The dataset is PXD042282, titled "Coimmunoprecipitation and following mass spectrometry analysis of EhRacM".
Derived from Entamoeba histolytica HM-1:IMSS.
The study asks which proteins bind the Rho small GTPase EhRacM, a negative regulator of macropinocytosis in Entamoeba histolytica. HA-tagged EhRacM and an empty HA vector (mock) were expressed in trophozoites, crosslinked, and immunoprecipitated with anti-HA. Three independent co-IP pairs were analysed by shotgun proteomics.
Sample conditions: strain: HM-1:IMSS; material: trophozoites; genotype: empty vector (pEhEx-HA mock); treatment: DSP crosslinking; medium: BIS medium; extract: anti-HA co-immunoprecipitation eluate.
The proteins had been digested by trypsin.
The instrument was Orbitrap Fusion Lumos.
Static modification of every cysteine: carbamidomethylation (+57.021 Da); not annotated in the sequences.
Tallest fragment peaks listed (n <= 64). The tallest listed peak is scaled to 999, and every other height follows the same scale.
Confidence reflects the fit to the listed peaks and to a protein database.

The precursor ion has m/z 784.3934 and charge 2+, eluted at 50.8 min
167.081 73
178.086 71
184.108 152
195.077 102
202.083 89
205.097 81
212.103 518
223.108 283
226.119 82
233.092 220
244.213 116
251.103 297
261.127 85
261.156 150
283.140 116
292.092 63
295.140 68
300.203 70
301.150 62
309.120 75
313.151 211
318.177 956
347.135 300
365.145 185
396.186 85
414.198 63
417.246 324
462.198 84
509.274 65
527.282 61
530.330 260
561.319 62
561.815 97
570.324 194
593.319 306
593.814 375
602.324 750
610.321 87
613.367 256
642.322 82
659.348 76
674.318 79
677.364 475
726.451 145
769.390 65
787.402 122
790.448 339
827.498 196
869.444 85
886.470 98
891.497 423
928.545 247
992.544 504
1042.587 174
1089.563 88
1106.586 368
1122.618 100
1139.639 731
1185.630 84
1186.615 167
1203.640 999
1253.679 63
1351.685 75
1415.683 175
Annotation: 184.108: int(NP-CO), 202.083: int(SN), 212.103: int(NP), 223.108: a2, 233.092: b2-H2O, 251.103: b2, 261.127: int(IM(+15.99)), 261.156: y2, 295.140: int(PNT-H2O), 301.150: y3-NH3, 313.151: int(PNT), 318.177: y3, 347.135: b3-H2O, 365.145: b3, 414.198: int(PNTT), 417.246: y4, 462.198: b4, 527.282: int(PNTTI), 530.330: y5, 570.324: y11-CH4SO++, 593.319: y11-H2O++, 593.814: y11-NH3++, 602.324: y11++, 613.367: y6-CH4SO, 659.348: y12++, 674.318: int(PNTTIM(+15.99)), 677.364: y6, 726.451: y7-CH4SO, 790.448: y7, 827.498: y8-CH4SO, 891.497: y8, 928.545: y9-CH4SO, 992.544: y9, 1042.587: y10-CH4SO, 1089.563: y10-NH3, 1106.586: y10, 1139.639: y11-CH4SO, 1185.630: y11-H2O, 1186.615: y11-NH3, 1203.640: y11, 1253.679: y12-CH4SO
Putative peptide: YSNPNTTIM(+15.99)LVGNK, probability 99%
Modified residues: oxidation on M9; Intensity explained: 85%; Backbone bonds with an ion: 11 of 13; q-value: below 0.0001; Neutral mass: 1566.772 Da; Order not shown by the fragments: Y1-S2, N13-K14